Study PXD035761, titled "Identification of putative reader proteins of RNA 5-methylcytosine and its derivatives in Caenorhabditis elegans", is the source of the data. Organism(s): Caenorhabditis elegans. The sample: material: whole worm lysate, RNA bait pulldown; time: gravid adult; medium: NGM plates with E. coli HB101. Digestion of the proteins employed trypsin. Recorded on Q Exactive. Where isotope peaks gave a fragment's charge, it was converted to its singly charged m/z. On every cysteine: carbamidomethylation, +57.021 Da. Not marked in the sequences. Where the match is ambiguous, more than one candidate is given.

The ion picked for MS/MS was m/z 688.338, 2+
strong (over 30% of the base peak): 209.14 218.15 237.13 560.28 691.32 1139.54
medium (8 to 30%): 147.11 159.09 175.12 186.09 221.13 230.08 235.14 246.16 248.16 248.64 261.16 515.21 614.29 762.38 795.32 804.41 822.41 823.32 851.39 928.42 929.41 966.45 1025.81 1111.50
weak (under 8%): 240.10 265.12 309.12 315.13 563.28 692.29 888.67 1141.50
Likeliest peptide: HVDYVADQMVAK
Probability correct: 90%
Modifications: none | Formula: C60H94N16O19S | Bonds covered: 5 of 11 | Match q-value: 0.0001 | Protein: DNA topoisomerase 2 top-2 (top-2, Q23670) | Order not shown by the fragments: H1-V2, D3-V5, A6-Q8, M9-V10
Fragment annotation:
- y1, 147.11
- a2, 209.14
- y2, 218.15
- b2, 237.13
- ADQ internal, 315.13
- b5, 614.29
- y7, 762.38
- b8, 928.42
- y10, 1139.54
- b10-NH3, 1141.50